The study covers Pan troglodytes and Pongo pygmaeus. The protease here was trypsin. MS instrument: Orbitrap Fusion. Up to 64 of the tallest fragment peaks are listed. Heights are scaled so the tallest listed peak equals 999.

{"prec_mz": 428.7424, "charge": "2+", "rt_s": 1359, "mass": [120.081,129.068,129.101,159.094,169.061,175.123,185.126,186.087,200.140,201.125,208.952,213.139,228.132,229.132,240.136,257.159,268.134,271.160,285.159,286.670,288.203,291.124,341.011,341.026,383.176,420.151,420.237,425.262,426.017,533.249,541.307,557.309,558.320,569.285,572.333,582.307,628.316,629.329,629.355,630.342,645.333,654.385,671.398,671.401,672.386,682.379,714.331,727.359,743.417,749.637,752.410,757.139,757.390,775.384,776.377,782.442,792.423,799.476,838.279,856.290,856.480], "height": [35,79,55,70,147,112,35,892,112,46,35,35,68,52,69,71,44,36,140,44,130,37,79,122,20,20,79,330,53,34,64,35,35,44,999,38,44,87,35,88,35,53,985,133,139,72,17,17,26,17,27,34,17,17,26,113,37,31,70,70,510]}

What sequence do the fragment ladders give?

The precursor m/z of 428.7424 at charge 2+ translates to a neutral mass of 855.470 Da.

Stepping through the y ions from the C-terminus, beginning from water plus a proton (19.018):
y2 288.203: +269.185 = possibly L/I + R (order not shown)
y3 425.262: +137.059 = H
y4 572.333: +147.071 = F
y5 671.398: +99.065 = V
Beyond the last y ion, up to the whole peptide (MH+): 185.08 = possibly A + N, or G + Q (order not shown)

b-ion series, N-terminus onward, starting at 1.007 (a proton):
b2 186.087: +185.080 = possibly A + N, or G + Q (order not shown)
b3 285.159: +99.072 = V
b5 569.285: +284.126 = possibly F + H (order not shown)
b6 682.379: +113.094 = L/I
Last b -> MH+ - H2O (whole peptide): 156.09 = R

These singly charged ions give only part of the sequence: [185.080 Da]VFHLR. Read L as L or I.

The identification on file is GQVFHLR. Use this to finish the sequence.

The gap of 185.080 is GQ, calculated 185.080.
The whole peptide comes to 855.472 Da, against 855.470 measured.

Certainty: 99%
Marked peaks:
y2: 288.20
y3: 425.26
y4: 572.33
y4 2+: 286.67
y5: 671.40
b2: 186.09
b3: 285.16
b5: 569.29
b6: 682.38
y5-NH3: 654.39
y6-NH3: 782.44
b2-NH3: 169.06
b3-NH3: 268.13
a3: 257.16
precursor-NH3 2+: 420.24
precursor: 856.48
immonium F: 120.08